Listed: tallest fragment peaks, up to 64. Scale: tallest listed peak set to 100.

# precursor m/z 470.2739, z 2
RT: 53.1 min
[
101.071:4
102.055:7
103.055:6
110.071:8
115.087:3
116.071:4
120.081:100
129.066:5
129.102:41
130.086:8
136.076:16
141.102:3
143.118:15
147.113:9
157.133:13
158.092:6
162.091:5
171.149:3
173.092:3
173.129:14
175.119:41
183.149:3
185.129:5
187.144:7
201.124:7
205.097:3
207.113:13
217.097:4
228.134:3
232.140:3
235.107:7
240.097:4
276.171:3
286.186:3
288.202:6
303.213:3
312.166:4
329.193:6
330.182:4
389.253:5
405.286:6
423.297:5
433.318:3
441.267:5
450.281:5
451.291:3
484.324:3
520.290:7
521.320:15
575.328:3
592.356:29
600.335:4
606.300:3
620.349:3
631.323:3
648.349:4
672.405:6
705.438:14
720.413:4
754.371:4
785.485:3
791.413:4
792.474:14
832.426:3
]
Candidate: FSLAAFKR
How sure: very high, 99%
Other possibilities: n/a
Formula: C45H70N12O10; Theoretical neutral mass: 938.5338 Da; Share of listed intensity explained: 54%; Cleavages seen: 7 of 7; Species: Homo sapiens
Assigned peaks:
* 120.081 = imm(F)
* 157.133 = internal LA-CO
* 158.092 = y1-NH3+
* 173.129 = internal SL-CO
* 175.119 = y1+
* 185.129 = internal LA
* 201.124 = internal SL
* 207.113 = a2+
* 217.097 = b2-H2O+
* 235.107 = b2+
* 276.171 = internal FK
* 286.186 = y2-NH3+
* 303.213 = y2+
* 330.182 = b3-H2O+
* 450.281 = y3+
* 521.320 = y4+
* 575.328 = y5-NH3+
* 592.356 = y5+
* 705.438 = y6+
* 792.474 = y7+

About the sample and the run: This one is from Homo sapiens. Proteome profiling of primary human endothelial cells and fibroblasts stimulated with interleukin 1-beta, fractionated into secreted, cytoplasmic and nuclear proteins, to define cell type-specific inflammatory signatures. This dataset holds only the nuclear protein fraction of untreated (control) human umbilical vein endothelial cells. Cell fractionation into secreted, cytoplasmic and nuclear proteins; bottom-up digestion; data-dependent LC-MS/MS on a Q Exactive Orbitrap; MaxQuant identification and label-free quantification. The sample: strain: primary human umbilical vein endothelial cells (HUVEC); material: cells; extract: nuclear protein fraction; treatment: untreated control; method: Q Exactive, data-dependent label-free. Protein digestion was performed with trypsin. Peptides were fragmented with HCD.